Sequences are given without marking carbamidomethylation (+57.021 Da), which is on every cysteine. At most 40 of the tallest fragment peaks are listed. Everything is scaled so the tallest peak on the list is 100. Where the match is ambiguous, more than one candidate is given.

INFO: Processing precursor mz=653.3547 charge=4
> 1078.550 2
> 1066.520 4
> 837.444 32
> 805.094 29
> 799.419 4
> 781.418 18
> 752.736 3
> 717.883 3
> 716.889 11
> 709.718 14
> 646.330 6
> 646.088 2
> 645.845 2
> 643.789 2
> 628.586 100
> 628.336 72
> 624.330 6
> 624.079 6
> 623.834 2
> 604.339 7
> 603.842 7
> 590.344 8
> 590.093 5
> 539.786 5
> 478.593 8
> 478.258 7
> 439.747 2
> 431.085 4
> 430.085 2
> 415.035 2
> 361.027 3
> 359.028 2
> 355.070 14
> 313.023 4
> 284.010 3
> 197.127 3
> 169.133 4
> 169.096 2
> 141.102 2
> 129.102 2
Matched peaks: y(7)^2+ at 439.75, y(10)^2+ +SQI at 603.84, y(12)^2+ +PE at 716.89, y(12)^3+ at 478.26, y(18)^3+ at 709.72, y(20)^3+ +SQ at 781.42, y(21)^3+ +A at 805.09, y(22)^3+ +P at 837.44, y(22)^4+ at 628.34, b(2) +VP at 197.13, a(2) at 169.13, y(12)^3+ M+1 at 478.59, y(10)^2+ M+1 at 604.34, y(22)^4+ M+1 at 628.59
Top hit: VPASQPRPESKPESQIPPQRPQR as its M+1 isotope - probable, 90%
Mods: none
Molecular formula: C112H185N37O35
Theoretical neutral mass: 2608.3834 Da
Bond coverage: 7 of 22
From protein: Ras GTPase-activating protein-binding protein 1 (G3BP1, Q13283)
Protein positions: 277-299

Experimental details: Derived from Homo sapiens. Cleavage enzyme: trypsin. The experiment used HCD for fragmentation.